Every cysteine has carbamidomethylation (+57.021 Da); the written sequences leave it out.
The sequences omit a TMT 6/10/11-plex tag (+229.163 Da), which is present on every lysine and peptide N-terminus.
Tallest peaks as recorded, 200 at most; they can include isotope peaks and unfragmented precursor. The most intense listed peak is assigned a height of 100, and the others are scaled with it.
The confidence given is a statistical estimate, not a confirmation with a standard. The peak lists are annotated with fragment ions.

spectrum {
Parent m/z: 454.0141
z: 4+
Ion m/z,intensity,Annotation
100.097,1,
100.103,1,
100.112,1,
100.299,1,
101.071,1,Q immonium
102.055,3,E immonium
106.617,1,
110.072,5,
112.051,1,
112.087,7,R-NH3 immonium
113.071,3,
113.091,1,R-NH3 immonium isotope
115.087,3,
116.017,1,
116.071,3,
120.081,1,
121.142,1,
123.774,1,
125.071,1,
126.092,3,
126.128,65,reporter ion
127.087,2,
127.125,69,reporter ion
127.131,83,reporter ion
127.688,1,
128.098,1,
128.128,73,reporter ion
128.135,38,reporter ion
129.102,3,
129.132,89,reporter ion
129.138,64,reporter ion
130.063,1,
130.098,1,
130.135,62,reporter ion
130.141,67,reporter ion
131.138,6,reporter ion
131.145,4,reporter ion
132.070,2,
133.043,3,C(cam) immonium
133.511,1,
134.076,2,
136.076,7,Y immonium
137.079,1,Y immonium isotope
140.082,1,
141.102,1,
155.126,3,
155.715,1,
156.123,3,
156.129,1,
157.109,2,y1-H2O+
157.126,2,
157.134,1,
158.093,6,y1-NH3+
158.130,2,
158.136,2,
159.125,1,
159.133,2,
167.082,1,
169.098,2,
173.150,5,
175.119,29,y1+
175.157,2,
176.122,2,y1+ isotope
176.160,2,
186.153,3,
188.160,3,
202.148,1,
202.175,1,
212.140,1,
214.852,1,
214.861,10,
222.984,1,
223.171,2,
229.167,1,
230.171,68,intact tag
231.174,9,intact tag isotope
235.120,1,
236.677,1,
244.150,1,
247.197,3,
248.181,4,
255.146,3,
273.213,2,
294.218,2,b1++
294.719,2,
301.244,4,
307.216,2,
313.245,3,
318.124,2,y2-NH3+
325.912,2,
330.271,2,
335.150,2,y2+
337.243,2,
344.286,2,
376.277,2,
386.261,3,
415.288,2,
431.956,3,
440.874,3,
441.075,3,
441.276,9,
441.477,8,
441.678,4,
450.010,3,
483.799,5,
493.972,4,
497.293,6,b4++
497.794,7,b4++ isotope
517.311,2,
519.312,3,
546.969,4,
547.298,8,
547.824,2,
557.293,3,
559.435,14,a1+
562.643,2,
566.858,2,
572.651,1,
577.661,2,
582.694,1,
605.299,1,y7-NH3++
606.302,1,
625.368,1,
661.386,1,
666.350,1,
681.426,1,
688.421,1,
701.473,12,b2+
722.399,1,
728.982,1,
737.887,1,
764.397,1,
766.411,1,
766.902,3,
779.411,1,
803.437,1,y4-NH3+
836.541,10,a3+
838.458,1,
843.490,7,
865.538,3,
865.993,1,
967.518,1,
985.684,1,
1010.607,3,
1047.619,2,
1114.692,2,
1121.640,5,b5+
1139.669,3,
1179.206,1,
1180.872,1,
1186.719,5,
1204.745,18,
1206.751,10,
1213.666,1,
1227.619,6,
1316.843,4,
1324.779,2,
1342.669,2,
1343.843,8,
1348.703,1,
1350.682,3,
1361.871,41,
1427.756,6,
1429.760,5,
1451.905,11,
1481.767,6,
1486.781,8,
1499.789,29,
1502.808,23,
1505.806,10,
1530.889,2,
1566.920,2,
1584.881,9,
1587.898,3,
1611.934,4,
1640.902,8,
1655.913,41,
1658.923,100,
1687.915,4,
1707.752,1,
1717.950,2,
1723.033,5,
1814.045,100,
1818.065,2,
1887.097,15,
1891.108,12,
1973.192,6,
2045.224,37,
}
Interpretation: KNYEQKCR (confidence 90%)
Molecular formula: C70[13C]12H136N19[15N]3O21S
Precursor error: -0.6 ppm
Share of listed intensity explained: 51%
Bonds covered: 6 of 7
Taxon: Homo sapiens
Order not shown by the fragments: Y3-E4

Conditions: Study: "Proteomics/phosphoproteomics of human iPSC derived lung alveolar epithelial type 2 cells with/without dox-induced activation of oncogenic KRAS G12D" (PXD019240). The specimen is from Homo sapiens. The sample: strain: iPSC line with NKX2-1 GFP and SFTPC tdTomato reporters; material: iPSC-derived alveolar epithelial type 2 cells; genotype: doxycycline-inducible KRAS G12D in AAVS1; extract: whole proteome; tmt mix: doxycycline vs vehicle. Peptides were generated by digestion with trypsin. Instrument for these spectra: Q Exactive HF-X. Multiply charged fragments may be listed at their singly charged m/z, since the data were charge-deconvoluted.